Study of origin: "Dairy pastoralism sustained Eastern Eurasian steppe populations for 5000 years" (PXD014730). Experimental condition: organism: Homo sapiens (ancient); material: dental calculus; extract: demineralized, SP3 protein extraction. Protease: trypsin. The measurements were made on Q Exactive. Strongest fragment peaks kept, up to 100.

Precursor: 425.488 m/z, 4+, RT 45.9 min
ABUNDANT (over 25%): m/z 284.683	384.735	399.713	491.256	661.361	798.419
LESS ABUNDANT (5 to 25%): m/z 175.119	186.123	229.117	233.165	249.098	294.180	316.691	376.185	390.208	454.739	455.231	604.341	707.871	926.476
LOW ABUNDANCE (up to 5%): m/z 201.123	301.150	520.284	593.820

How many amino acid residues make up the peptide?
Number of residues: 15.

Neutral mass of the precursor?
With 1.00728 as the proton mass, (m/z − 1.00728) × 4 = 1697.923 Da.

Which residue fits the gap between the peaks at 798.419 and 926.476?
For a gap of 128.057, the match is glutamine (Q), with residue mass 128.059.

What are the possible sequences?
1. VGKDLFIQHGLTTNR: 0.99

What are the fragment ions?
y(1): 175.119
y(3): 390.208
y(4): 491.256
y(5): 604.341
y(6): 661.361
y(7): 798.419
y(7)++: 399.713
y(8): 926.476
y(9)++: 520.284
y(10)++: 593.820
y(12)++: 707.871
y(8)-H2O++: 454.739
y(8)-NH3++: 455.231
GK internal: 186.123
DL-CO internal: 201.123
DL internal: 229.117
GKD internal: 301.150
DLF internal: 376.185

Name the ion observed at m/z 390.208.
Ion y(3) is the peak at m/z 390.208: the last 3 residues (TNR), charge 1+.

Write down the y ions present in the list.
y1, y3, y4, y5, y6, y7, y8, y9, y10 and y12.

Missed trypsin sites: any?
The enzyme failed to cut after K3, giving a count of 1.